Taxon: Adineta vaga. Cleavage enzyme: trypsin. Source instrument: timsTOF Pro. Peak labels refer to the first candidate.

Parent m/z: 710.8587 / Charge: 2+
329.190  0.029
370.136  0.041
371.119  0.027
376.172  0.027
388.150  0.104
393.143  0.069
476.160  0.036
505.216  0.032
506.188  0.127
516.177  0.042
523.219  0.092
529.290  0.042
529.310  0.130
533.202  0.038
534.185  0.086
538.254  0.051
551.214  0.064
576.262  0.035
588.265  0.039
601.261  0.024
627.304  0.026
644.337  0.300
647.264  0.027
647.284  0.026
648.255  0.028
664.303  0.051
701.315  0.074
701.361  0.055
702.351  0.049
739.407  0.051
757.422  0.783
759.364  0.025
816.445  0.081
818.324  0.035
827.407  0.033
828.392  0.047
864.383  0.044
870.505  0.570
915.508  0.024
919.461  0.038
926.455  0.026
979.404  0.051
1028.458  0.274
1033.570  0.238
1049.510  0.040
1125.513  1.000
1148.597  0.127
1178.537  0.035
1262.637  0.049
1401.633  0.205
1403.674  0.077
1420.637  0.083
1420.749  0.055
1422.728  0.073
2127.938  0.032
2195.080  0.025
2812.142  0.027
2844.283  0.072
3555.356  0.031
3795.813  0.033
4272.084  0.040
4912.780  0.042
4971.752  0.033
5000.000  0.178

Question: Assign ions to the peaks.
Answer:
329.19	y3
370.14	b4-H2O
371.12	b4-NH3
388.15	b4
393.14	int. NDY
523.22	a5
529.31	y5
533.20	b5-H2O
534.19	b5-NH3
551.21	b5
627.30	y6-NH3
644.34	y6
647.26	b6-NH3
664.30	b6
702.35	parent-NH3++
739.41	y7-H2O
757.42	y7
759.36	b7-H2O
870.51	y8
1033.57	y9
1148.60	y10
1262.64	y11

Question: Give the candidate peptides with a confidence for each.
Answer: SANDYIIDSLGPR
Certainty: almost certain, 99%

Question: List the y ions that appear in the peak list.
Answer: y3, y5, y6, y7, y8, y9, y10 and y11.

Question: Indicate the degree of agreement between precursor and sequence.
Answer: That is an error of +2.4 ppm, since the calculated m/z is 710.8570.

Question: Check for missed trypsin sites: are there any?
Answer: Zero.

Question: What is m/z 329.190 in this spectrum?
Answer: The peak at m/z 329.190 belongs to y3, i.e. the last 3 residues (GPR), charge 1+.